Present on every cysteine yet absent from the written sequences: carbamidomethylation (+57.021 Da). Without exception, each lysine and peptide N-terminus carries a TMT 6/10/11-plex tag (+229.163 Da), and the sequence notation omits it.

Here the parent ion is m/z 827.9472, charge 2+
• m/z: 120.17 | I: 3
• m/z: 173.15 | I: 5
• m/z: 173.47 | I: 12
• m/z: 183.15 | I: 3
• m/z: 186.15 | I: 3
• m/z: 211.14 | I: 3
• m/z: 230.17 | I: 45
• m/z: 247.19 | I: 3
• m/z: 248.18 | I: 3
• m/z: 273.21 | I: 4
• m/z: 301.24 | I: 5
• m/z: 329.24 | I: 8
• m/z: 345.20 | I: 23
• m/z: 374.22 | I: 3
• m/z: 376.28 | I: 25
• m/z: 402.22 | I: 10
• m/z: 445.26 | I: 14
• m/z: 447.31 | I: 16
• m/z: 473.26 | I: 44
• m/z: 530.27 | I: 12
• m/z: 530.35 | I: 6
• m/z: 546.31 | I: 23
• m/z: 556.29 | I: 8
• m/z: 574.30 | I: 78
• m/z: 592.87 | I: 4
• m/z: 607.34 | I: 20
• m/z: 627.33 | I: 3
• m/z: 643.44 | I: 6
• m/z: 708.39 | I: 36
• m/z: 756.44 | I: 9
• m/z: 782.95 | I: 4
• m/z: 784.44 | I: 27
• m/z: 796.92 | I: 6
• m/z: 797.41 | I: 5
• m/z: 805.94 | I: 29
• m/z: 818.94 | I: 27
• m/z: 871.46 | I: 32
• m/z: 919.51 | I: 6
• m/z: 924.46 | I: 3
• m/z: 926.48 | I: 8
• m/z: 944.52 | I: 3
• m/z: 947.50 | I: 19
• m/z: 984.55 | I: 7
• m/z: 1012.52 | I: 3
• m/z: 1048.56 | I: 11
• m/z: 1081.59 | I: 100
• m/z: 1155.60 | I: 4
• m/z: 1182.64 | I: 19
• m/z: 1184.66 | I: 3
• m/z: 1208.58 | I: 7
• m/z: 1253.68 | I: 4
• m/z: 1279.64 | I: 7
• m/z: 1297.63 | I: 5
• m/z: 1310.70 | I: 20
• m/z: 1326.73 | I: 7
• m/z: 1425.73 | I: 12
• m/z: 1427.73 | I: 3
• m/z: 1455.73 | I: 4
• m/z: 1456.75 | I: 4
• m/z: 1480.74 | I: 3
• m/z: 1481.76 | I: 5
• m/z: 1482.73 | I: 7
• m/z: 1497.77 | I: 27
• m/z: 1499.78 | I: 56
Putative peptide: DGATPLYTCAK (almost certain, 99%)
Calculated mass: 1653.8802 Da
Cleavages seen: 10 of 10
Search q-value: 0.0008
Taxon: Chlamydomonas reinhardtii
Measured neutral mass: 1653.880 Da
Annotation:
y7: 1081.59
b4: 574.30
cleaved tag: 230.17
b3: 473.26
y4: 708.39
y5: 871.46
parent-H2O^2+: 818.94
b6: 784.44
y1: 376.28
a4: 546.31
b1: 345.20
y3: 607.34
y10: 1310.70
y8: 1182.64
b7: 947.50
y2: 447.31
a3: 445.26
b8: 1048.56
b2: 402.22
a6: 756.44
b4-H2O: 556.29
b9: 1208.58
y6: 984.55
a7: 919.51
y9: 1253.68
internal PL: 211.14
internal PL-CO: 183.15

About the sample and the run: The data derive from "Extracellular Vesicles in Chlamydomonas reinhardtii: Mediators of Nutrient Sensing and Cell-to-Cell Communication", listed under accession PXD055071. The sample analysed here came from Chlamydomonas reinhardtii. Sample details: material: extracellular vesicles from culture medium. The digest was prepared with trypsin. The instrument in this experiment was Orbitrap Fusion; ions were fragmented by HCD.